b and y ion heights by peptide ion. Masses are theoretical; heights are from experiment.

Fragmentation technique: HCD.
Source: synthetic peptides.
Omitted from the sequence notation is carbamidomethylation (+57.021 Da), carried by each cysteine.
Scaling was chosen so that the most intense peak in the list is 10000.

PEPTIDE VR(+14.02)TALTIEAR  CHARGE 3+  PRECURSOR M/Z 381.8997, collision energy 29
```
175.1190, 2800 [y1]
221.6423, 100 [b4++]
244.6450, 400 [y4++]
246.1561, 3301 [y2]
270.1924, 200 [b2]
328.7081, 400 [b6++]
371.2401, 800 [b3]
375.1987, 10000 [y3]
442.2773, 5498 [b4]
488.2827, 5298 [y4]
555.3613, 4700 [b5]
589.3304, 3201 [y5]
656.4090, 3000 [b6]
769.4930, 100 [b7]
```

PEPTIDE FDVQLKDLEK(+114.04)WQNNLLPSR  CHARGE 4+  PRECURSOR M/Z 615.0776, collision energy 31
```
175.1190, 800 [y1]
180.1055, 600 [y3++]
236.6475, 200 [y4++]
262.1510, 300 [y2]
263.1026, 1801 [b2]
359.2037, 10000 [y3]
362.1711, 400 [b3]
472.2878, 4500 [y4]
490.2296, 400 [b4]
564.3015, 100 [y9++]
585.3719, 1600 [y5]
624.9795, 300 [b14+++]
656.6935, 100 [y15+++]
685.3704, 300 [y10++]
699.4148, 900 [y6]
731.4086, 200 [b6]
732.4026, 500 [y17+++]
749.8917, 200 [y11++]
758.8934, 200 [b11++]
770.7449, 200 [y18+++]
813.4577, 900 [y7]
822.9227, 400 [b12++]
846.4356, 400 [b7]
863.9472, 200 [y13++]
879.9441, 400 [b13++]
927.9947, 300 [y14++]
936.9656, 800 [b14++]
941.5163, 400 [y8]
959.5197, 400 [b8]
984.5367, 300 [y15++]
993.5076, 400 [b15++]
1088.5623, 400 [b9]
1127.5956, 200 [y9]
```

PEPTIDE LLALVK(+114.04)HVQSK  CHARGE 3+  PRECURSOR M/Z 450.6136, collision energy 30
```
147.1128, 400 [y1]
227.1754, 1700 [b2]
234.1448, 1400 [y2]
298.2125, 700 [b3]
362.2034, 900 [y3]
420.7379, 1200 [y6++]
461.2718, 1000 [y4]
470.2722, 2700 [y7++]
526.8142, 2800 [y8++]
562.3328, 10000 [y9++]
598.3307, 2100 [y5]
618.8748, 3000 [y10++]
840.4686, 2000 [y6]
939.5370, 1300 [y7]
1052.6211, 200 [y8]
```

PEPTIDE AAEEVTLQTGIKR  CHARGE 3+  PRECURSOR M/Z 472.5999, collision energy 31
```
143.0815, 6001 [b2]
175.1190, 1801 [y1]
237.1634, 200 [y4++]
272.1241, 1400 [b3]
287.6872, 300 [y5++]
303.2139, 900 [y2]
351.7165, 1801 [y6++]
401.1667, 800 [b4]
408.2585, 3999 [y7++]
416.2980, 400 [y3]
458.7823, 10000 [y8++]
473.3195, 2900 [y4]
500.2351, 100 [b5]
508.3166, 6099 [y9++]
572.8379, 5200 [y10++]
574.3671, 6201 [y5]
637.3591, 5000 [y11++]
672.8777, 1600 [y12++]
702.4257, 7998 [y6]
815.5098, 3899 [y7]
916.5574, 5000 [y8]
1015.6259, 1100 [y9]
1144.6685, 200 [y10]
```

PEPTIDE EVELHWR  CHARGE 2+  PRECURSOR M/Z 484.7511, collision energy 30
```
175.1190, 2700 [y1]
229.1183, 2400 [b2]
306.1743, 2500 [y4++]
358.1609, 1300 [b3]
361.1983, 7998 [y2]
370.6956, 1801 [y5++]
420.2298, 1801 [y6++]
498.2572, 9800 [y3]
608.3038, 200 [b5]
611.3412, 5698 [y4]
740.3839, 10000 [y5]
794.3832, 100 [b6]
839.4523, 500 [y6]
```